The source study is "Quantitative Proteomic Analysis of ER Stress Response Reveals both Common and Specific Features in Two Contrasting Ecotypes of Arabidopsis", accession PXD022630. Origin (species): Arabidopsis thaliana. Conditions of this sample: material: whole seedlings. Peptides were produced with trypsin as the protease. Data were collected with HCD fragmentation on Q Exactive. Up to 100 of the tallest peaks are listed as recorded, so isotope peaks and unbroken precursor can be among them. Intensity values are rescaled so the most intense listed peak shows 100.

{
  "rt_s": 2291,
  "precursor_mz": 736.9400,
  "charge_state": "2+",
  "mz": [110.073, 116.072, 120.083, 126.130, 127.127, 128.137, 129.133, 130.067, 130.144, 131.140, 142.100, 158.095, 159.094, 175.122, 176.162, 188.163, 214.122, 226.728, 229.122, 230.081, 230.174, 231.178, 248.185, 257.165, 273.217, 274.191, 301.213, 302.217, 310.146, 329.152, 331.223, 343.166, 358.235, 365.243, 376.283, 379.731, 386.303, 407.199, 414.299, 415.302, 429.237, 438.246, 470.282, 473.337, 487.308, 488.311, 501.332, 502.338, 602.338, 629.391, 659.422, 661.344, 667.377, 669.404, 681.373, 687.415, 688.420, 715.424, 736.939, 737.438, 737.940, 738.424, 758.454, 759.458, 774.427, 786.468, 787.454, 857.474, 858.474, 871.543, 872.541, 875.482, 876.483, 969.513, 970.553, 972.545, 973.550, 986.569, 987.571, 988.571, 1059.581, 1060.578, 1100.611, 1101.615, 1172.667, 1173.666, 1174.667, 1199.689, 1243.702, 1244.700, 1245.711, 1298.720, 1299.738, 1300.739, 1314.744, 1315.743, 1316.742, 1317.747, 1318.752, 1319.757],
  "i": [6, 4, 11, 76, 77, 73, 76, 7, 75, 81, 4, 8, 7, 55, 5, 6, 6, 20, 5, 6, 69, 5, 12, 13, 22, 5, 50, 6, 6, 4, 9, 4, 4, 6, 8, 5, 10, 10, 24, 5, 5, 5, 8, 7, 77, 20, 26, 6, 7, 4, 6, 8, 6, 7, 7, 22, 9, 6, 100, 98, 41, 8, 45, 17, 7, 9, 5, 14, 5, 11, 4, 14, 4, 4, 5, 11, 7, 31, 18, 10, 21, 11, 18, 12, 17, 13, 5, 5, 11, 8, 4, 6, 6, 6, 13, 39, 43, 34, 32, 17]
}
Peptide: [TMT6plex]-ALSWAIDNVVR
Assignment confidence: 0.99
Modified residues: a TMT 6/10/11-plex tag on the N-terminus
Calculated mass: 1471.8350 Da
Precursor error: +20.7 ppm
Bonds covered: 10 of 10
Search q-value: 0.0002
Source protein: (thale cress) hypothetical protein (At3g17020, A0A384KJY5)
Taxon: Arabidopsis thaliana
Peak labels: [(736.94, "precursor^2"), (737.44, "precursor^2 isotope"), (131.14, "reporter"), (487.31, "y4"), (127.13, "reporter"), (129.13, "reporter"), (126.13, "reporter"), (130.14, "reporter"), (128.14, "reporter"), (230.17, "whole tag"), (175.12, "y1"), (301.21, "b1"), (758.45, "b5"), (737.94, "precursor^2 2nd isotope"), (986.57, "b7"), (501.33, "b3"), (414.30, "b2"), (687.42, "b4"), (273.22, "a1"), (1059.58, "y9"), (488.31, "y4 isotope"), (987.57, "b7 isotope"), (1100.61, "b8"), (759.46, "b5 isotope"), (1172.67, "y10"), (1173.67, "y10 isotope"), (257.17, "y2-NH3"), (1101.62, "b8 isotope"), (1060.58, "y9 isotope"), (972.55, "y8"), (871.54, "b6"), (988.57, "b7 2nd isotope"), (386.30, "a2"), (786.47, "y7"), (688.42, "b4 isotope"), (470.28, "y4-NH3"), (158.10, "y1-NH3"), (669.40, "b4-H2O"), (973.55, "y8 isotope"), (602.34, "y5"), (159.09, "imm. W"), (473.34, "a3"), (230.08, "internal DN"), (659.42, "a4"), (302.22, "b1 isotope"), (214.12, "internal NV"), (502.34, "b3 isotope"), (715.42, "y6"), (1199.69, "b9"), (231.18, "whole tag isotope"), (415.30, "b2 isotope"), (1174.67, "y10 2nd isotope"), (229.12, "internal ID"), (274.19, "y2"), (872.54, "b6 isotope"), (343.17, "internal IDN"), (329.15, "internal DNV")]